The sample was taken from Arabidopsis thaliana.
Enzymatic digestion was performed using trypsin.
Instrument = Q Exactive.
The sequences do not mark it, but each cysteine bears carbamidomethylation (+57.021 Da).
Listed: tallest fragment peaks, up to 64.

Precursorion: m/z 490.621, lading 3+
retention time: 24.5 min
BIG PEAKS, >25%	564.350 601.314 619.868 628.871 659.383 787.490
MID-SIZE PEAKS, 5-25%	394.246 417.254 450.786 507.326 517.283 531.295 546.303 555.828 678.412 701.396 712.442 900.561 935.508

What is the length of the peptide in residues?
Length: 13 residues.

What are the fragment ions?
417.25	y3 +NRK
546.30	y4 +E
659.38	y5 +L
787.49	y6 +K
394.25	y6++
900.56	y7 +L
450.79	y7++
507.33	y8++ +L
564.35	y9++ +N
628.87	y10++ +E
678.41	y11++ +V
555.83	y9-NH3++
619.87	y10-H2O++

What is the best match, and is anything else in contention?
1. GGVENLLKLENRK (0.99)